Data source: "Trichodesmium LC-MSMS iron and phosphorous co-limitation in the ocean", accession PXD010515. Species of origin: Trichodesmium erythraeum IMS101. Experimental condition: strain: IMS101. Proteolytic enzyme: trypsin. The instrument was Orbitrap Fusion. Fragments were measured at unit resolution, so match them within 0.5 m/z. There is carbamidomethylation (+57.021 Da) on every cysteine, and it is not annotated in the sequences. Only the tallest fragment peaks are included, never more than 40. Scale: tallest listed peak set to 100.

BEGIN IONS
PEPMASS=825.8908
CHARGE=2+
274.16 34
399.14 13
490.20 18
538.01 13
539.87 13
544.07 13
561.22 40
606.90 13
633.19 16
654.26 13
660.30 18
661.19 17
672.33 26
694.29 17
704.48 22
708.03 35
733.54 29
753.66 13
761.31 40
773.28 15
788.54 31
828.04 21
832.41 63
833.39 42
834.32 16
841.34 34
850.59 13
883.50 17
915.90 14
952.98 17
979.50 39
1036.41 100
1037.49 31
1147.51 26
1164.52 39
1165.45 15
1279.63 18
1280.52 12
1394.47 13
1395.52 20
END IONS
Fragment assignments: 1036.41 y10; 832.41 y8; 833.39 y8 M+1; 561.22 y5; 761.31 y7; 979.50 y9; 1164.52 y11; 274.16 y2; 1037.49 y10 M+1; 1147.51 y11-NH3; 672.33 b7; 490.20 y4; 660.30 y6; 1279.63 y12; 1165.45 y11 M+1; 654.26 b7-H2O; 1394.47 y13; 1280.52 y12 M+1
Peptide call: AGQDDQGFATVASEVR (prob. 0.99)
Chemical formula: C68H107N21O27
Error: +1.5 ppm
Explained intensity: 59%
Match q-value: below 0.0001
Protein: Methyl-accepting chemotaxis sensory transducer with GAF sensor (Tery_0715, Q118C6)
Position in protein: 1170-1185
Protein's organism: Trichodesmium erythraeum
Observed mass: 1649.767 Da
Residues whose order the peaks leave open: A1-Q3, S13-E14, V15-R16